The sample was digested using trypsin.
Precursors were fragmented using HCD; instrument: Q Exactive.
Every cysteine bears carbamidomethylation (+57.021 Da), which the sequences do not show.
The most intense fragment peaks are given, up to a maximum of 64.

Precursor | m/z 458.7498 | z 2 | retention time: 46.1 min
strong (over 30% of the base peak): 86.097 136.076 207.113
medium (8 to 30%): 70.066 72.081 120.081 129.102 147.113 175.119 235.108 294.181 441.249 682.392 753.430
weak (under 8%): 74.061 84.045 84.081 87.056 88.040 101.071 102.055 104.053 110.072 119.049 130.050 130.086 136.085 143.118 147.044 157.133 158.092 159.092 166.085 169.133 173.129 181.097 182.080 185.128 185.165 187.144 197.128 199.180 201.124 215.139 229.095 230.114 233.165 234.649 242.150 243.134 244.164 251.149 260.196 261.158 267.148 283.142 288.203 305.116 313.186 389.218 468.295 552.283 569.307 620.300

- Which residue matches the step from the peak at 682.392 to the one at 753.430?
  Difference 71.038, in line with alanine (A) (residue mass 71.037).

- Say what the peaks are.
  147.113 y1
294.181 y2
441.249 y3
569.307 y4
682.392 y5
753.430 y6
235.108 b2
129.102 y1-18
130.086 y1-17
552.283 y4-17
207.113 a2
157.133 int(AL-28)
185.128 int(AL)
242.150 int(LQ)
313.186 int(ALQ)
389.218 int(LQF)
84.045 imm. Q-17
84.081 imm. K-17
86.097 imm. L/I
101.071 imm. Q
120.081 imm. F
136.076 imm. Y

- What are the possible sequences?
  YALQFFK
Match confidence: 0.99

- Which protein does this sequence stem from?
  Guanine nucleotide-binding protein-like 1 (PSYICH_LOCUS3192, A0A9P0CLZ7), residues 67 to 73.

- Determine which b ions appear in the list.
  b2.